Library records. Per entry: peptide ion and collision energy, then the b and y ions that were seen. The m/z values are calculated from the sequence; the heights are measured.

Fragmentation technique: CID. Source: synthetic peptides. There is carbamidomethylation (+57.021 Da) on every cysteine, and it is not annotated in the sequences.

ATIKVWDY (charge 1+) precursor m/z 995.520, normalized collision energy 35
414.271	14	b(4)
483.187	4	y(3)
513.340	64	b(5)
582.256	3	y(4)
699.419	43	b(6)
710.351	17	y(5)
814.446	100	b(7)
823.435	9	y(6)

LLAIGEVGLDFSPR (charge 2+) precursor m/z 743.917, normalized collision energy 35
227.175	8	b(2)
272.172	19	y(2)
298.213	18	b(3)
359.204	24	y(3)
411.297	9	b(4)
468.318	4	b(5)
506.272	21	y(4)
510.261	2	y(9)++
538.772	1	y(10)++
595.314	17	y(11)++
597.361	14	b(6)
621.299	46	y(5)
630.833	43	y(12)++
687.375	5	y(13)++
696.429	45	b(7)
734.383	40	y(6)
753.451	7	b(8)
791.405	100	y(7)
866.535	20	b(9)
890.473	38	y(8)
981.562	16	b(10)
1019.516	17	y(9)
1076.537	89	y(10)
1128.630	23	b(11)
1189.621	16	y(11)
1215.662	26	b(12)
1260.658	12	y(12)

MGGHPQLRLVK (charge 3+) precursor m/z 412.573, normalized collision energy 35
383.150	5	b(4)
427.285	13	y(7)++
480.202	2	b(5)
495.814	2	y(8)++
524.325	6	y(9)++
545.303	4	b(10)++
552.835	100	y(10)++
853.562	1	y(7)